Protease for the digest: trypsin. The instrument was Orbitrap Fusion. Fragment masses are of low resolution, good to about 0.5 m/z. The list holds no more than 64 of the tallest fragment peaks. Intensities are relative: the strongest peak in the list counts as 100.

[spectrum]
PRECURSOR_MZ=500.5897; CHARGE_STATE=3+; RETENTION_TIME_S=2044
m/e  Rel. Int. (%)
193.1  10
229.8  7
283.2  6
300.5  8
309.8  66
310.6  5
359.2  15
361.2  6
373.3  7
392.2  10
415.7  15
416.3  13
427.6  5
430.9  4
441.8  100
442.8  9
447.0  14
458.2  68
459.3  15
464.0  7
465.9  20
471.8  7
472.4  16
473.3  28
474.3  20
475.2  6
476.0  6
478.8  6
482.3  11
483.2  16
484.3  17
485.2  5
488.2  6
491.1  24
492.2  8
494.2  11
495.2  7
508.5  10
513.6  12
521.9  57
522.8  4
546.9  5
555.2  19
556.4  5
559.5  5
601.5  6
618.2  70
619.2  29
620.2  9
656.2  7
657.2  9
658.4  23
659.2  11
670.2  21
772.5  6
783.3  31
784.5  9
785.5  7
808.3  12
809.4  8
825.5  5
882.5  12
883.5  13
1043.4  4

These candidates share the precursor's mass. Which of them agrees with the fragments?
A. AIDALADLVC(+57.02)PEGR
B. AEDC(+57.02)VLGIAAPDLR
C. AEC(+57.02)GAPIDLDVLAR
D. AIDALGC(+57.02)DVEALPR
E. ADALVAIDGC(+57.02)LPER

The answer is A, AIDALADLVC(+57.02)PEGR. Compare the matched b and y ions: 16 for A, 1 for B, 4 for C, 5 for D and 1 for E.

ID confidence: 99%
Peak assignments: y3 (361.2) | y4 (458.2) | y4++ (229.8) | y5 (618.2) | y5++ (309.8) | y6++ (359.2) | y7++ (415.7) | y8++ (473.3) | y9++ (508.5) | y12++ (658.4) | b5 (484.3) | b6 (555.2) | b7 (670.2) | b8 (783.3) | b8++ (392.2) | b9 (882.5) | b9++ (441.8) | b10++ (521.9) | y4 isotope (459.3) | b5 isotope (485.2) | y5 isotope (619.2) | b8 isotope (784.5)